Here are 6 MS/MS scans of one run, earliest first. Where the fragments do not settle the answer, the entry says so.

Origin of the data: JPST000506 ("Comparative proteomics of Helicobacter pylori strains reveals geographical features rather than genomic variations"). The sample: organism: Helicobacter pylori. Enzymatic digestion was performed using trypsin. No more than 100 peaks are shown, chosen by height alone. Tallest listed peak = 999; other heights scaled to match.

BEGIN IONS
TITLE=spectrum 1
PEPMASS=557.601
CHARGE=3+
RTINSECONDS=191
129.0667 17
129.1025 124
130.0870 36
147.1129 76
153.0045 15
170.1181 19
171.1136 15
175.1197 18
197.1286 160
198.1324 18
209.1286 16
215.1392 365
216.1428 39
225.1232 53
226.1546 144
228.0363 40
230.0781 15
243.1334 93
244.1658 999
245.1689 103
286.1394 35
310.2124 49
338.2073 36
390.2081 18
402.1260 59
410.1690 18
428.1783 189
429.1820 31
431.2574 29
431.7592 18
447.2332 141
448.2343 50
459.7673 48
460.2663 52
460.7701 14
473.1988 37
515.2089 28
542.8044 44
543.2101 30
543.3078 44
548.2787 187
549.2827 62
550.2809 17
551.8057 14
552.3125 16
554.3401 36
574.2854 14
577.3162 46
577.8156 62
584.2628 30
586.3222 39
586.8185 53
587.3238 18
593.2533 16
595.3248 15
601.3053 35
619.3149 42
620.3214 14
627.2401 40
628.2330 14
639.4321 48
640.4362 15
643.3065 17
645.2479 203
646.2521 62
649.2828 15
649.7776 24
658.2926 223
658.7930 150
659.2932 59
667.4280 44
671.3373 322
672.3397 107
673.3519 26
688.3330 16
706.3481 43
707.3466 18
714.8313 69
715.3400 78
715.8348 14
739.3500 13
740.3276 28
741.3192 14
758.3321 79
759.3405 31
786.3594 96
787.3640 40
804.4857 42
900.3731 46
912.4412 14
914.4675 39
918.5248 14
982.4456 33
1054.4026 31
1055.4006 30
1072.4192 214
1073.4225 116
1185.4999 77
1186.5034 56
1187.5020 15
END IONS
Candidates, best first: {"ELIGDNDKDPTNDPK": "99%"}
Modifications: none
Share of listed intensity explained: 54%
Cleavages seen: 8 of 14
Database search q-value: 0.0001
Residues whose order the peaks leave open: E1-L2, G4-D7, T11-D13
Explained peaks: 244.17 = y_2; 215.14 = a_2; 671.34 = y_6; 658.29 = y_12^2; 428.18 = int DPTN; 658.79 = y_12^2 M+1; 226.15 = y_2-H2O; 129.10 = y_1-H2O; 672.34 = y_6 M+1; 245.17 = y_2 M+1; 786.36 = y_7; 243.13 = b_2; 147.11 = y_1; 714.83 = y_13^2; 659.29 = y_12^2 M+2; 402.13 = int GDND; 225.12 = b_2-H2O; 787.36 = y_7 M+1; 914.47 = y_8; 216.14 = a_2 M+1; 473.20 = int DNDK; 338.21 = b_3-H2O; 130.09 = y_1-NH3; 286.14 = int IGD; 982.45 = b_9-H2O; 429.18 = int DPTN M+1; 649.78 = y_12-NH3^2; 230.08 = int DN; 171.11 = int IG; 649.28 = y_12-H2O^2; 574.29 = y_5

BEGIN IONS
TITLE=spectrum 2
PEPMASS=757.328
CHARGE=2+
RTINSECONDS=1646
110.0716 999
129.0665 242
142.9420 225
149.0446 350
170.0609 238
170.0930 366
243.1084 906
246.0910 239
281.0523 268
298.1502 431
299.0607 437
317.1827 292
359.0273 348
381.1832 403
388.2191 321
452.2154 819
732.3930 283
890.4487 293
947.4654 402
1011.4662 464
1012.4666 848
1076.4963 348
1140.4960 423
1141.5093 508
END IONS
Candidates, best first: {"GANMESEETIASM[Oxidation]K": "90%"}
Modifications: oxidation on M13
Share of listed intensity explained: 46%
Cleavages seen: 6 of 13
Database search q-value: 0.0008
Residues whose order the peaks leave open: G1-A2, S6-I10, S12-K14
Explained peaks: 243.11 = b_3; 452.22 = y_4; 1141.51 = y_10 M+1; 1011.47 = y_9; 1140.50 = y_10; 381.18 = y_3; 947.47 = y_9-CH4SO; 388.22 = y_4-CH4SO; 317.18 = y_3-CH4SO; 129.07 = b_2

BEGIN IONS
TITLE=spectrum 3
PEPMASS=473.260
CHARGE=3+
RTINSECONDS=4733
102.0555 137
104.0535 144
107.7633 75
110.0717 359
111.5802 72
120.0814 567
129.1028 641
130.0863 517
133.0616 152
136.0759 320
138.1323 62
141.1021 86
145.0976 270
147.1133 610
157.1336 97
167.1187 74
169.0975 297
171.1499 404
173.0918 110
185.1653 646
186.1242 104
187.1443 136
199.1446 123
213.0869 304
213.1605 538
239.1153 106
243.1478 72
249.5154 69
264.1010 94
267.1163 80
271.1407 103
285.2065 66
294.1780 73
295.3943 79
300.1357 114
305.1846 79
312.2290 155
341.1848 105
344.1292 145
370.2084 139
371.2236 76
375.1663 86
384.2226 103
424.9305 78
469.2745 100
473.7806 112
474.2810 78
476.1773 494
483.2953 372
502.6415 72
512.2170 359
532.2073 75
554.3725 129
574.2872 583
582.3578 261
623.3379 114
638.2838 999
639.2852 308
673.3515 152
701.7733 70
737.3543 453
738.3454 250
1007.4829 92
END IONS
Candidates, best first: {"IVVVGGGVVGM[Oxidation]ESAK": "99%"}
Modifications: oxidation on M11
Share of listed intensity explained: 47%
Cleavages seen: 8 of 14
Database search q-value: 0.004
Residues whose order the peaks leave open: I1-V2, G10-E12, S13-A14
Explained peaks: 638.28 = y_6; 185.17 = a_2; 129.10 = y_1-H2O; 147.11 = y_1; 574.29 = y_6-CH4SO; 213.16 = b_2; 130.09 = y_1-NH3; 737.35 = y_7; 639.29 = y_6 M+1; 582.36 = b_7; 312.23 = b_3; 673.35 = y_7-CH4SO; 104.05 = imm. M; 102.06 = imm. E; 271.14 = int VGGG; 1007.48 = y_11; 305.18 = y_3

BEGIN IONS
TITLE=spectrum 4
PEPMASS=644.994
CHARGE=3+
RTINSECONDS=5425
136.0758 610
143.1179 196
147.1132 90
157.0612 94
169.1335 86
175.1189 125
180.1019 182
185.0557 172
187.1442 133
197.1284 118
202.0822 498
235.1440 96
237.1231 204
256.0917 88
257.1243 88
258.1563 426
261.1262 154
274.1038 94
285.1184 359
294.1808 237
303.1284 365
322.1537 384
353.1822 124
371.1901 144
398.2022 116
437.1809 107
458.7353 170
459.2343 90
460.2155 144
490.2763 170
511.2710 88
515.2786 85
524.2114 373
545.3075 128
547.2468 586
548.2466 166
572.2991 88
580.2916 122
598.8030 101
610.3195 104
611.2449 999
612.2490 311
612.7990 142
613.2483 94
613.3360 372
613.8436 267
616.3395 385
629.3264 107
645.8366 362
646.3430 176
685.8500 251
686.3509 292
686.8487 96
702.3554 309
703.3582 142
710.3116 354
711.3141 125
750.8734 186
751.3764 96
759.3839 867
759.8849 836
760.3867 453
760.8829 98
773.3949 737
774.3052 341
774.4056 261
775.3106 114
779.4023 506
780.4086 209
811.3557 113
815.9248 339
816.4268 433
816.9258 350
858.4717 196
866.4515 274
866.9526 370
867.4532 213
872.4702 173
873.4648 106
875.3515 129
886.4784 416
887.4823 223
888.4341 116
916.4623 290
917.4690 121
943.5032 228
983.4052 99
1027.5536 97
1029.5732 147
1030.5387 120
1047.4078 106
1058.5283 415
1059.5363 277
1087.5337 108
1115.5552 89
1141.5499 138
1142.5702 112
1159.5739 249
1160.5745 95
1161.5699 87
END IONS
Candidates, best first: {"SNTLFNNNRPSSLGHFK": "99%"}
Modifications: none
Share of listed intensity explained: 31%
Cleavages seen: 7 of 16
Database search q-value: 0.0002
Residues whose order the peaks leave open: S1-N2, N6-R9, P10-H15
Explained peaks: 759.38 = y_13^2; 759.88 = y_13^2 M+1; 202.08 = b_2; 760.39 = y_13^2 M+2; 816.43 = y_14^2 M+1; 866.95 = y_15^2 M+1; 303.13 = b_3; 285.12 = b_3-H2O; 816.93 = y_14^2 M+2; 815.92 = y_14^2; 686.35 = y_12^2 M+1; 866.45 = y_15^2; 685.85 = y_12^2; 294.18 = y_2; 867.45 = y_15^2 M+2; 750.87 = y_13-NH3^2; 872.47 = y_8; 185.06 = b_2-NH3; 1141.55 = b_10-NH3; 398.20 = b_4-H2O; 760.88 = y_13^2 M+3; 686.85 = y_12^2 M+2; 751.38 = y_13-NH3^2 M+1; 147.11 = y_1
Probably co-isolated: GIYRPDALGDTYSSDM[Oxidation]R [z=3] - 175.12 = y_1; 322.15 = y_2; 437.18 = y_3; 490.28 = b_4; 524.21 = y_4; 611.24 = y_5; 702.36 = b_6; 773.39 = b_7; 774.31 = y_6; 875.35 = y_7; 886.48 = b_8; 943.50 = b_9; 1047.41 = y_9; 1058.53 = b_10; 1159.57 = b_11

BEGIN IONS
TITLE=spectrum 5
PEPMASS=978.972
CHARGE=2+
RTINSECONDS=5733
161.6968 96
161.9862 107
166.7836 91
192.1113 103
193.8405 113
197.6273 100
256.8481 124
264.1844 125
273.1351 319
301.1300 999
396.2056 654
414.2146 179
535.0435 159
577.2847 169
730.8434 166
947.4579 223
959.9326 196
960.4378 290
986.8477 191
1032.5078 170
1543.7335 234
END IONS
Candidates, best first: {"HYLYAQTSNM[Oxidation]VINC[Carbamidomethyl]VK": "60%", "something unlisted": "40%"}
Explained peaks: 301.13 = b_2; 396.21 = b_3-H2O; 273.14 = a_2; 1543.73 = y_13; 414.21 = b_3; 577.28 = b_4

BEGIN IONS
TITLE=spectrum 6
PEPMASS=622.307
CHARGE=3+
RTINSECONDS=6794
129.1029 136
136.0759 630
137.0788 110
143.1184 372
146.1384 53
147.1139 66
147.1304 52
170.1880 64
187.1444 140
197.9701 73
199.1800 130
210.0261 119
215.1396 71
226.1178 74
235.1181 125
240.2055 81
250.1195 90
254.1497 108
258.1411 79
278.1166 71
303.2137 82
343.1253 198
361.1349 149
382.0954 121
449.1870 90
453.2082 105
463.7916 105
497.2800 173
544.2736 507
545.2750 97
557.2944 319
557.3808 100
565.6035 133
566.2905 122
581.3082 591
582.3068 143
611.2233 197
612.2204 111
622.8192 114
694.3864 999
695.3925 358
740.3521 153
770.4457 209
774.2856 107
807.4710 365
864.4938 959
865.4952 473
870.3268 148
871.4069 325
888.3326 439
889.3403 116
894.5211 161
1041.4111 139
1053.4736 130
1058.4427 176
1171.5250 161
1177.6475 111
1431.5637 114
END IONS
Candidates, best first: {"HPESC[Carbamidomethyl]YNLGIIYDRK": "99%"}
Modifications: carbamidomethylation on C5
Share of listed intensity explained: 56%
Cleavages seen: 10 of 14
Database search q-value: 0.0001
Residues whose order the peaks leave open: H1-P2, E3-C5, Y12-D13
Explained peaks: 694.39 = y_5; 864.49 = y_7; 136.08 = imm. Y; 581.31 = y_4; 865.50 = y_7 M+1; 888.33 = b_7; 807.47 = y_6; 695.39 = y_5 M+1; 611.22 = b_5; 1058.44 = b_9; 1171.53 = b_10; 870.33 = b_7-H2O; 582.31 = y_4 M+1; 1041.41 = b_9-NH3; 129.10 = y_1-H2O; 235.12 = b_2; 889.34 = b_7 M+1; 137.08 = imm. Y M+1; 774.29 = b_6; 303.21 = y_2; 147.11 = y_1